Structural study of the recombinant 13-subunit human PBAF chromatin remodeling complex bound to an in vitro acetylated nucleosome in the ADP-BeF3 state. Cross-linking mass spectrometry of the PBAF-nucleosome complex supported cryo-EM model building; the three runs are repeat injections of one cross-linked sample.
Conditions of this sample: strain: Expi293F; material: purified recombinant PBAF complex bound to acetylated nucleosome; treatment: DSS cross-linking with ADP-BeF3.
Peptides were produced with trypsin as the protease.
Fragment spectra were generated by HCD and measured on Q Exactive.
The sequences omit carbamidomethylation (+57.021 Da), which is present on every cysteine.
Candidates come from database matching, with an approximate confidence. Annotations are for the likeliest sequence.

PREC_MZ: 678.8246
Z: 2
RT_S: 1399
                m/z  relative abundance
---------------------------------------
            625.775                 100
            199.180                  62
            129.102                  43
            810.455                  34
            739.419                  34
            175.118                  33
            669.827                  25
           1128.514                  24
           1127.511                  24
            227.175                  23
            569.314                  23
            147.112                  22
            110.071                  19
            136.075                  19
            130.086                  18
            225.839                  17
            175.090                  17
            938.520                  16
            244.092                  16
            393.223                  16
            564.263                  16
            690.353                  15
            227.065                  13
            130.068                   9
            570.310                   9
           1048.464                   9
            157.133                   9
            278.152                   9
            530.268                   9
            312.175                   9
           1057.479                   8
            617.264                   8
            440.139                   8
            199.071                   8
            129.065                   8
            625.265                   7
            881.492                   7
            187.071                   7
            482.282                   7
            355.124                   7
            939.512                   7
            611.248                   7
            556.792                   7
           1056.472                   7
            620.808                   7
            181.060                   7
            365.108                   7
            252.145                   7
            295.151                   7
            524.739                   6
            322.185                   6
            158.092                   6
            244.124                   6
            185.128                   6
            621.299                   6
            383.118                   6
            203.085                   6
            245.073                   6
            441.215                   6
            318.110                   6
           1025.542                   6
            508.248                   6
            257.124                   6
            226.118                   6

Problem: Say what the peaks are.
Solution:
y1	175.12
y2	312.18
y4	482.28
y5	569.31
y7	739.42
y8	810.46
y9	881.49
y10	938.52
y11	1025.54
y12++	556.79
b2	245.07
y1-NH3	158.09
y2-NH3	295.15
b2-H2O	227.07
prec-H2O++	669.83
int. GAAG	257.12
imm(H)	110.07

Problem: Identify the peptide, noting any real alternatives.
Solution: EDSSGAAGLSGLHR, 99%